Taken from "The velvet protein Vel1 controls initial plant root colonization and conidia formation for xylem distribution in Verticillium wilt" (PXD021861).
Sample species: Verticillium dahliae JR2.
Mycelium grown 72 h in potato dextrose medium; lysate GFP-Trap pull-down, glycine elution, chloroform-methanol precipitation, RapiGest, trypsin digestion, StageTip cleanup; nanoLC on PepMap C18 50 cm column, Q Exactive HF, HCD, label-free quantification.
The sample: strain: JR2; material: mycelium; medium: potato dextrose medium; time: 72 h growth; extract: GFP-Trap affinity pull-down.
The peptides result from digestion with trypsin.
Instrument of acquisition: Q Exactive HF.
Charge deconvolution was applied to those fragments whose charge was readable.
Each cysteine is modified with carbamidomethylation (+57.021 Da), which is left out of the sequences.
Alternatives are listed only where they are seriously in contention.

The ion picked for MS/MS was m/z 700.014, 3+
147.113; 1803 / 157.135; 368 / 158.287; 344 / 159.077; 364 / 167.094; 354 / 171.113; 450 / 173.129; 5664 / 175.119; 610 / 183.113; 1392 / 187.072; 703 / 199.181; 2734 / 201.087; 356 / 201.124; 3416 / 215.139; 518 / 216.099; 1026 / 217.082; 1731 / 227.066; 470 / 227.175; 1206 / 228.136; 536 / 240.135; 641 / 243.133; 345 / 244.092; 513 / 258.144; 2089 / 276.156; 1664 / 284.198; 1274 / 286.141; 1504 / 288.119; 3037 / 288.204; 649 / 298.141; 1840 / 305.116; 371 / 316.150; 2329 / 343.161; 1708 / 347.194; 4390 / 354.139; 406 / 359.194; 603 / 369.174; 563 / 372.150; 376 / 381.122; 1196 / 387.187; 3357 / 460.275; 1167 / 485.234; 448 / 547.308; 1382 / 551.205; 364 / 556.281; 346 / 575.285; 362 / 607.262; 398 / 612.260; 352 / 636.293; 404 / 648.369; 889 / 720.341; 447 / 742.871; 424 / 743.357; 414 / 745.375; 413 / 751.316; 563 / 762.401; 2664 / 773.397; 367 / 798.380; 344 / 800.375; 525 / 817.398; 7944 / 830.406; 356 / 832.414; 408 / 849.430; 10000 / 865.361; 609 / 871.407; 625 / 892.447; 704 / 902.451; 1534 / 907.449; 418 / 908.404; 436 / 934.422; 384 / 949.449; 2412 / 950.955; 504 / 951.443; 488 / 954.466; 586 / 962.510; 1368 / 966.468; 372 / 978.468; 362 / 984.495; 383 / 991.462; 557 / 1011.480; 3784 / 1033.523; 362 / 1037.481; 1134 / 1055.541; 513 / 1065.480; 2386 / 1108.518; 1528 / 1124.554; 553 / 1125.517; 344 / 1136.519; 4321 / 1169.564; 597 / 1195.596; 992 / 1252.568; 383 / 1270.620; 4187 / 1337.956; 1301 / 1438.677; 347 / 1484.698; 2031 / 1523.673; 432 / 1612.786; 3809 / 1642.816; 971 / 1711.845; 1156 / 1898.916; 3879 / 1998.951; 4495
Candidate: VTDAVQDVTNALSNTSIAEK + a sodium ion in place of a proton (+21.982 Da) (site open)
ID confidence: 0.90
Species: Verticillium dahliae
Observed mass: 2097.020 Da
Peak annotations: 147.113 is y(1), 159.077 is DA-CO internal, 171.113 is AV internal, 173.129 is a(2), 183.113 is b(2)-H2O, 187.072 is DA internal, 201.087 is AE internal, 201.124 is b(2), 216.099 is TN internal, 217.082 is TD internal, 228.136 is VQ internal, 258.144 is y(2)-H2O, 276.156 is y(2), 286.141 is DAV internal, 288.119 is TDA internal, 298.141 is b(3)-H2O, 316.150 is b(3), 347.194 is y(3), 359.194 is a(4), 369.174 is b(4)-H2O, 387.187 is b(4), 460.275 is y(4), 547.308 is y(5), 742.871 is y(14) 2+, 745.375 is y(7)-NH3, 751.316 is b(7), 762.401 is y(7), 798.380 is y(15)-NH3 2+, 832.414 is y(8)-NH3, 849.430 is y(8), 934.422 is b(9)-NH3, 949.449 is y(18) 2+, 951.443 is b(9), 962.510 is y(9), 991.462 is y(19)-NH3 2+, 1037.481 is a(10), 1065.480 is b(10), 1108.518 is a(11), 1136.519 is b(11), 1484.698 is y(14), 1612.786 is y(15), 1711.845 is y(16), 1998.951 is y(19)